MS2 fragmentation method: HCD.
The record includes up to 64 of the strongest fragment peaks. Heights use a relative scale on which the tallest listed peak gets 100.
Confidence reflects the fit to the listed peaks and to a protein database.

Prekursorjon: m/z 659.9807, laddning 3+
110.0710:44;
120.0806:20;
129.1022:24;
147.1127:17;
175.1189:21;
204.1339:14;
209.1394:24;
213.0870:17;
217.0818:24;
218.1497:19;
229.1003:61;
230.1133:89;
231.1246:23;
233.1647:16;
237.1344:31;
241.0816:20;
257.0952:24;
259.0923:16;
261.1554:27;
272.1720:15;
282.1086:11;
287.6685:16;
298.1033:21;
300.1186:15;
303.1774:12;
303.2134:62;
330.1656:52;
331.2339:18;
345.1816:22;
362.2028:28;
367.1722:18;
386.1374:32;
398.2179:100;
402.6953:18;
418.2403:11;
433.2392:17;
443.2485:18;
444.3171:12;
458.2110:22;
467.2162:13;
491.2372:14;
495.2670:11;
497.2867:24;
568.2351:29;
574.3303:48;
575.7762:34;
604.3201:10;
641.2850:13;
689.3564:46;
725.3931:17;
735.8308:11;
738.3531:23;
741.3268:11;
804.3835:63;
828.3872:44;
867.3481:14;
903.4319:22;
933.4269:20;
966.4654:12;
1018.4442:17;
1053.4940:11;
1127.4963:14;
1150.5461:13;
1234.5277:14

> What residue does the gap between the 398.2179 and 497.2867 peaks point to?
It works out to 99.0688, which fits valine (V) (residue mass 99.0684).

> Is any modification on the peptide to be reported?
Modifications to report: none.

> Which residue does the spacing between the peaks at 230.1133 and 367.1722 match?
The observed gap, 137.0589, agrees with the residue mass of histidine (H), 137.0589.

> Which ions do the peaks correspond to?
imm(H) at 110.0710, imm(F) at 120.0806, y2-NH3 at 213.0870, y2 at 230.1133, a2 at 233.1647, internal-DPS-H2O at 282.1086, internal-DPS at 300.1186, y3 at 367.1722, b3 at 398.2179, y4 at 495.2670, b4 at 497.2867, y10^2 at 575.7762, y6 at 738.3531, y13^2 at 741.3268, b7 at 828.3872, y8 at 966.4654, y9 at 1053.4940, b10 at 1127.4963, y10 at 1150.5461

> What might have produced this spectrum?
* LFHVSEDPSDLNEKHPN (0.99)